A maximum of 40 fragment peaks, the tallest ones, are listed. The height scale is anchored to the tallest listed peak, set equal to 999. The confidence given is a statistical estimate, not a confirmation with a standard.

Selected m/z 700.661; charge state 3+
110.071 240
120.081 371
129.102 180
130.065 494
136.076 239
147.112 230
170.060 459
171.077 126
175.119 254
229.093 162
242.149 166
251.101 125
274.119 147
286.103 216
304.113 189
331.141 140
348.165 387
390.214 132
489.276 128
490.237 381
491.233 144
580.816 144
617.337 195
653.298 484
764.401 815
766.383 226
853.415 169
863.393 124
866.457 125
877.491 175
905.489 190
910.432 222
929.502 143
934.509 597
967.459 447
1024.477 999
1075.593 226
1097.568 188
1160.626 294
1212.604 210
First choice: NTAGINC[+57.0215]ETC[+57.0215]IDGFFRPK (0.60)
Peaks accounted for:
110.071 240 n/a
120.081 371 F immonium
129.102 180 y1-H2O
130.065 494 n/a
136.076 239 n/a
147.112 230 y1
170.060 459 n/a
171.077 126 n/a
175.119 254 n/a
229.093 162 n/a
242.149 166 n/a
251.101 125 n/a
274.119 147 n/a
286.103 216 n/a
304.113 189 n/a
331.141 140 n/a
348.165 387 n/a
390.214 132 n/a
489.276 128 n/a
490.237 381 n/a
491.233 144 n/a
580.816 144 n/a
617.337 195 n/a
653.298 484 n/a
764.401 815 n/a
766.383 226 n/a
853.415 169 n/a
863.393 124 n/a
866.457 125 y7
877.491 175 n/a
905.489 190 n/a
910.432 222 n/a
929.502 143 n/a
934.509 597 n/a
967.459 447 n/a
1024.477 999 n/a
1075.593 226 n/a
1097.568 188 n/a
1160.626 294 n/a
1212.604 210 n/a
Apparently also in the isolation window: STDYGIFQINSR, 2+, precursor 700.84. Ions: y1 175.119, b3 304.113, y4 489.276, y5 617.337, y6 764.401, y7 877.491, y8 934.509, y9 1097.568, y10 1212.604

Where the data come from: The specimen is from Bos taurus. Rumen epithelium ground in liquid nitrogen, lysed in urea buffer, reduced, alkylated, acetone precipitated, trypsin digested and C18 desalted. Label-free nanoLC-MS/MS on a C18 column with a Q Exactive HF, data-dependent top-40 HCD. Experimental condition: strain: Holstein; material: rumen epithelium. The digestion used trypsin. Instrument: Q Exactive HF, HCD.